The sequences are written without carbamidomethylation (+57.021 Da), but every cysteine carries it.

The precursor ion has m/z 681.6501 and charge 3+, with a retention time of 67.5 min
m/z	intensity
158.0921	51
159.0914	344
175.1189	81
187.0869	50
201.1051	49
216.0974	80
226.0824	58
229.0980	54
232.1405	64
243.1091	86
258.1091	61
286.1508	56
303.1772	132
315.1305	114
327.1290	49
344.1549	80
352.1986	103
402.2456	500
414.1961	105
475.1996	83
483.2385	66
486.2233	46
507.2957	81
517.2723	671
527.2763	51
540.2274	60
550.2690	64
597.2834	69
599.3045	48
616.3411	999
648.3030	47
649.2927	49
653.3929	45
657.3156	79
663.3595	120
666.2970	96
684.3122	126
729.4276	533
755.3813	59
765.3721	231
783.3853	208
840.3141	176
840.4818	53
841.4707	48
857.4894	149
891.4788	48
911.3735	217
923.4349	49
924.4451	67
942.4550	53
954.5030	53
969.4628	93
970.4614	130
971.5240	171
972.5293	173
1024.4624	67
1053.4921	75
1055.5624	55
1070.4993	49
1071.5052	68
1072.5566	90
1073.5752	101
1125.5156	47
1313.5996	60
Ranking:
  ADQVIPMYTIAGNEYDS[Formyl]K [25%]
  ADQVIPMYTIAGNEYDSK[Formyl] [15%]
The site of the modification is ambiguous.
Observed mass: 2041.928 Da
Annotation under the best match:
b3 315.1305
b4 414.1961
b5 527.2763
y4 540.2274
b7 755.3813
y8 911.3735
y9 1024.4624
y10 1125.5156

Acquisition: This sample is of Segatella baroniae B14 origin. Sample conditions: strain: B14; material: cells; medium: M2-B. Proteins were subjected to digestion with trypsin. Run on Q Exactive HF, fragmented with HCD.